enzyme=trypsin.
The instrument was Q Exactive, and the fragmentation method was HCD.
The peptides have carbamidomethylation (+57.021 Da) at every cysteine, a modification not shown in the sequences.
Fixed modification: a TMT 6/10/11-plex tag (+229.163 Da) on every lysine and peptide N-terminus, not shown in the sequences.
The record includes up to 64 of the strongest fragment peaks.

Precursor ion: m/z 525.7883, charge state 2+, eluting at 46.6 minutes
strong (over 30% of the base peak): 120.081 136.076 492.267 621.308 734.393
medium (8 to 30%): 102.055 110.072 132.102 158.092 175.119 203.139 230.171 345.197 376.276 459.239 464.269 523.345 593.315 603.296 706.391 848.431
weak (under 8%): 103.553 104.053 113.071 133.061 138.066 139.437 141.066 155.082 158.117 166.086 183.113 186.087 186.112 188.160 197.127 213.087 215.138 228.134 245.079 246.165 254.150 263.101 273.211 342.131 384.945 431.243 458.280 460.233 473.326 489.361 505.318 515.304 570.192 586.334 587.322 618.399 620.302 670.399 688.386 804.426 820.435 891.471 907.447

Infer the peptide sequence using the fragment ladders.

With m/z 525.7883 and charge 2+, the precursor has a neutral mass of 1049.562 Da.

b series | from N-terminus | start H+ (1.007):
b1 345.197: +344.190 = D with the terminal +229.16
b2 492.267: +147.070 = F
b3 621.308: +129.041 = E
b4 734.393: +113.085 = L/I
b5 848.431: +114.038 = N
Spacing between the final b ion and MH+ minus water: 184.13 = a gap, perhaps A + L/I

Partial sequence: DFELN<gap 184.13>. Leu and Ile weigh the same, so both are written L.

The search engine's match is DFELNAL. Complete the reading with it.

184.13 = AL (calculated 184.121)
Calculated mass 1049.560 Da; observed 1049.562 Da.

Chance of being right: 0.98
Fragment ions: 621.308 b3, 120.081 imm(F), 734.393 b4, 492.267 b2, 593.315 a3, 230.171 intact tag, 345.197 b1, 848.431 b5, 102.055 imm(E), 132.102 y1, 158.092 internal NA-CO, 464.269 a2, 603.296 b3-H2O, 203.139 y2, 820.435 a5, 186.087 internal NA, 228.134 internal LN